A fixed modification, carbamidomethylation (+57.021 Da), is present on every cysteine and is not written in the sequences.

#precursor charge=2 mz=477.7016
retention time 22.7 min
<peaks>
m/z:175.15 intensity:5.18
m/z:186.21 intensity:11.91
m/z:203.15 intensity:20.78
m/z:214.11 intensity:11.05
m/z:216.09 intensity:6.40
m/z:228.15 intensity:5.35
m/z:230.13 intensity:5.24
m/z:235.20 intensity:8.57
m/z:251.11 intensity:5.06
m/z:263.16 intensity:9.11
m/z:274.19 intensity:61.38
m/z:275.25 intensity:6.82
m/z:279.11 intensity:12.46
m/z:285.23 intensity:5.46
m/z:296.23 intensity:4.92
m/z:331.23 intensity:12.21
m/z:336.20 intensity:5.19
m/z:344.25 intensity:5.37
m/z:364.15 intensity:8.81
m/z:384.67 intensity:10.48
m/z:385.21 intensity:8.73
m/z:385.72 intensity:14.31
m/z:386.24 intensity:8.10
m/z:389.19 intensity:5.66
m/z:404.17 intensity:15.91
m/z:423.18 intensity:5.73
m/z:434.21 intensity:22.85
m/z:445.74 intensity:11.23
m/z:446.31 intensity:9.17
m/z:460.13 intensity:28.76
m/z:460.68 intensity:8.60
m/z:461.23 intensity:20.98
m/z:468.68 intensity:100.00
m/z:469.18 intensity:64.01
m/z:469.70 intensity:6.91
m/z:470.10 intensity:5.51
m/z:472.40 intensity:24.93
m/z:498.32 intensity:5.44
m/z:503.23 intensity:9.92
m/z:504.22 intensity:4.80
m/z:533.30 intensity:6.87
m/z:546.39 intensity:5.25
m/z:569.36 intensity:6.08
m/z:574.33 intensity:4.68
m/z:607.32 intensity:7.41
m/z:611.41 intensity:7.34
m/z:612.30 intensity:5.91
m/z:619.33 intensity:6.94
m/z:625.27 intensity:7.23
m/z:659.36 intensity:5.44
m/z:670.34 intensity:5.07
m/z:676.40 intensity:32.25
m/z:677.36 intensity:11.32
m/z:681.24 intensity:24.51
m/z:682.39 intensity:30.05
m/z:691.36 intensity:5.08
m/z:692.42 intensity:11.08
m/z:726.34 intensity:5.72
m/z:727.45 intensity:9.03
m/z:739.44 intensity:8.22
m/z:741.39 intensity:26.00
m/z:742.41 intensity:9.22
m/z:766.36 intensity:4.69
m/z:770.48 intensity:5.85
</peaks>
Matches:
1. M[+15.9949]MGTEDVR	0.90
2. MM[+15.9949]GTEDVR	0.05
The peaks do not settle the modification site.
Chemical formula: C36H63N11O15S2
Monoisotopic mass: 953.3947 Da
Mass error: -6.3 ppm
From protein: 60S ribosomal protein L31 (AB1Y20_016832, A0AB34I946)
Precursor neutral mass: 953.389 Da
Residues the ladder does not order: T4-E5
Annotation for the leading candidate:
- prec-H2O(2+), 468.68
- y2, 274.19
- y6, 676.40
- b6, 681.24
- y7(2+), 404.17
- b2, 279.11
- y6 M+1, 677.36
- y5, 619.33
- y3, 389.19
- y6-NH3, 659.36
- b3, 336.20
- y1, 175.15
- a2, 251.11

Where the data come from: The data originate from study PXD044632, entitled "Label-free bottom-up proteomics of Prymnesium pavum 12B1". In terms of species, the sample is from Prymnesium parvum. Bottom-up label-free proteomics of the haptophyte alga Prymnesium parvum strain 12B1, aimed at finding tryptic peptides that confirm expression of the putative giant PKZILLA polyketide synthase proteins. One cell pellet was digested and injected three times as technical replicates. Conditions of this sample: strain: 12B1; material: lyophilized cell pellet; extract: tryptic peptides (urea/SDS lysate). The proteins underwent trypsin digestion. The measurements used Orbitrap Fusion as the mass spectrometer and CID for fragmentation. The fragment scans are low resolution (about ±0.5 m/z).